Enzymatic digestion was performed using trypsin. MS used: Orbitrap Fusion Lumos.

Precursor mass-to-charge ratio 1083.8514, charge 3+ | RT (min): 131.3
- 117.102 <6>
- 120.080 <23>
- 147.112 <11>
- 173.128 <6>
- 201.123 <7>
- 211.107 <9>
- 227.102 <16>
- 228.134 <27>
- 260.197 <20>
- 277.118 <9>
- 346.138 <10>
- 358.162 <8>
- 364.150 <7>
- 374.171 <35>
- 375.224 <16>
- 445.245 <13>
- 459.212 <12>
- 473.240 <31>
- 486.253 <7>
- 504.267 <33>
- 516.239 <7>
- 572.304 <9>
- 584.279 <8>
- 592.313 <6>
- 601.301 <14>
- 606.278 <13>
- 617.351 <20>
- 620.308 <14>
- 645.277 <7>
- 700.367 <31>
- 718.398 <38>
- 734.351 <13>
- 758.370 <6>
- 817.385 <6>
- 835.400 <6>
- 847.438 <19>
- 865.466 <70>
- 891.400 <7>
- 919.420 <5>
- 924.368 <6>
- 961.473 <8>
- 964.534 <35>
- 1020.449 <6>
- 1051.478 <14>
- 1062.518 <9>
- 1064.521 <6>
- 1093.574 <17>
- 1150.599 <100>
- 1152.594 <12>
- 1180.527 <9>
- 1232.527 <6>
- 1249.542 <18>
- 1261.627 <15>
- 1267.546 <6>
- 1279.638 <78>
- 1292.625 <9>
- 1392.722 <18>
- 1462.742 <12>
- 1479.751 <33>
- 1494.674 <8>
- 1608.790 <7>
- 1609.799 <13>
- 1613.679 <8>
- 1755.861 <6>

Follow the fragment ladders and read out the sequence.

The precursor is at m/z 1083.8514, its charge is 3+, and its neutral mass is 3248.532 Da.

y fragments, read from the C-terminus, starting with one water and one proton (19.018):
y1 147.112: +128.094 = K
y2 260.197: +113.085 = L/I
y3 375.224: +115.027 = D
y4 504.267: +129.043 = E
y5 617.351: +113.084 = L/I
y6 718.398: +101.047 = T
y7 865.466: +147.068 = F
y8 964.534: +99.068 = V
y9 1093.574: +129.040 = E
y10 1150.599: +57.025 = G
y11 1279.638: +129.039 = E
y12 1392.722: +113.084 = L/I
y13 1479.751: +87.029 = S
y14 1608.790: +129.039 = E
y15 1755.861: +147.071 = F
Remaining mass between the last y ion and MH+: 1493.68 = a gap of unknown composition

b series, N-terminal end first, starting from the mass of a proton (1.007):
b2 228.134: +227.127 = a gap that fits A + R, or L/I + N, or Q + V (order open)
b(n) 601.301: +373.167 = a gap of unknown composition
b(n) 700.367: +99.066 = V
b(n) 847.438: +147.071 = F
b(n) 961.473: +114.035 = N
b(n) 1062.518: +101.045 = T
b(n) 1494.674: +432.156 = a gap of unknown composition

What the steps support is [227.127][373.167]VFNT[432.156]FESLEGEVFTLEDLK; they leave the rest open. L is written for L/I.

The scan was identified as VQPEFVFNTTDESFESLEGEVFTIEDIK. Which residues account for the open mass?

227.127: VQ, 227.127 by calculation
373.167: PEF, 373.164 by calculation
432.156: TDES, 432.149 by calculation
The whole peptide comes to 3248.529 Da, against 3248.532 measured.

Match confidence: high, 99%
Ion assignments: imm F 120.080 | y1 147.112 | int(SL-CO) 173.128 | int(SL) 201.123 | b2-NH3 211.107 | int(PE) 227.102 | b2 228.134 | y2 260.197 | int(EF) 277.118 | int(ESF-H2O) 346.138 | int(IED) 358.162 | int(ESF) 364.150 | int(PEF) 374.171 | y3 375.224 | int(ESLE) 459.212 | int(PEFV) 473.240 | y4-H2O 486.253 | y4 504.267 | b5-NH3 584.279 | b5 601.301 | y5 617.351 | int(PEFVF) 620.308 | b6 700.367 | y6 718.398 | int(PEFVFN) 734.351 | b7 847.438 | y7 865.466 | b8 961.473 | y8 964.534 | b9 1062.518 | y9 1093.574 | y10 1150.599 | y11-H2O 1261.627 | y11 1279.638 | y12 1392.722 | y13-NH3 1462.742 | y13 1479.751 | b13 1494.674 | y14 1608.790 | y15 1755.861